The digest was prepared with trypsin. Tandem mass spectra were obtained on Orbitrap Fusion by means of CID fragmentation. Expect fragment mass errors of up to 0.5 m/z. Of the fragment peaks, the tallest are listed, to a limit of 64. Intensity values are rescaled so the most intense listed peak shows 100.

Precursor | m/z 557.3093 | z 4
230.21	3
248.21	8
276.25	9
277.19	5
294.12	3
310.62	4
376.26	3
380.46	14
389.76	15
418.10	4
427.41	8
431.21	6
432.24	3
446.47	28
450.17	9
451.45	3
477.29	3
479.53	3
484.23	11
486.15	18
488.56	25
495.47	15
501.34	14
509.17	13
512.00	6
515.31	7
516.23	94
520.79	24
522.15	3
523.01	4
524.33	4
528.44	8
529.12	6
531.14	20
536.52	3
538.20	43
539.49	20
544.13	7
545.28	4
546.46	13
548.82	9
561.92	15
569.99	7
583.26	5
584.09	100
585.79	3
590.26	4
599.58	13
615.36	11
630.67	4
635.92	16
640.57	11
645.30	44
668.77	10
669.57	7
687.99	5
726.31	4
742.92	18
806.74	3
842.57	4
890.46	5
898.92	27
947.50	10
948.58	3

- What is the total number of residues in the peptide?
  It contains 17 residues.

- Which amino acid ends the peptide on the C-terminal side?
  Phenylalanine (F)

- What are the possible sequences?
  [TMT6plex]-FSRPAQLHIGFQALHQF
Match probability: 99%

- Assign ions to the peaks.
  b8^2 584.09
b15^3 645.30
b12^3 538.20
b14^2 898.92
y9^2 531.14
b11^2 742.92
b8^3 389.76
b13^3 561.92
b11^3 495.47
y10^2 or b14^3 599.58
y5 615.36
b9^2 640.57
y8 947.50
b10^2 668.77
y2-H2O 276.25
y3 431.21
y7 890.46
y8 isotope 948.58
y2 294.12

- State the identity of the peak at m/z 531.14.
  m/z 531.14 is assigned as y9^2, that is, the last 9 residues (IGFQALHQF), charge 2+.

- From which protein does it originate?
  Ubiquitin-like modifier-activating enzyme 1 (UBA1, P22314), residues 323 to 339.